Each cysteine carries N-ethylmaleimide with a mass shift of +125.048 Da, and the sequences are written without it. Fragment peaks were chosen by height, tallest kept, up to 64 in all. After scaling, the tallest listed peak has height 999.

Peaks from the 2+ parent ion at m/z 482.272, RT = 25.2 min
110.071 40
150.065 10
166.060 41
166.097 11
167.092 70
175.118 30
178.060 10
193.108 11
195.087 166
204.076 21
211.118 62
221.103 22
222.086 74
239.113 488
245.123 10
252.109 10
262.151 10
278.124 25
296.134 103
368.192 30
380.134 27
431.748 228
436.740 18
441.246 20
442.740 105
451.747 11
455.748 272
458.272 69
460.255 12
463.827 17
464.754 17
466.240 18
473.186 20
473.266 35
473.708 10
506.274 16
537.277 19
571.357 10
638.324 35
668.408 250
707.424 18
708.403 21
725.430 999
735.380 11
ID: THGPLPVSR - 99%
Mods: none
Bonds covered: 7 of 8
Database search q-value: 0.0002
Neutral mass: 962.529 Da
Peak assignments: 725.430 y7, 239.113 b2, 668.408 y6, 431.748 y8++, 195.087 internal-HG, 296.134 b3, 167.092 internal-HG-CO, 458.272 y4, 211.118 a2, 110.071 imm. H, 473.266 parent-H2O++, 175.118 y1, 278.124 b3-H2O, 221.103 b2-H2O, 708.403 y7-NH3, 441.246 y4-NH3, 707.424 y7-H2O, 506.274 b5, 262.151 y2, 245.123 y2-NH3, 571.357 y5

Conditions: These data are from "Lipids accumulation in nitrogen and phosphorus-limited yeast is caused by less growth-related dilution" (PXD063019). Species in the dataset: Yarrowia lipolytica and Rhodotorula toruloides. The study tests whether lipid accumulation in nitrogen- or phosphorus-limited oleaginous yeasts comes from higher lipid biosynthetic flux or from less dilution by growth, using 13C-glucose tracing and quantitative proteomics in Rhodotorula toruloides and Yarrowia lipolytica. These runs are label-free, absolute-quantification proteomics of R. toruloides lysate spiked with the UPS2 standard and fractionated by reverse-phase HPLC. Sample conditions: strain: IFO0880; material: cells; method: label-free data-dependent acquisition, Orbitrap Fusion Lumos. Digest: trypsin. For these spectra the fragmentation method was HCD.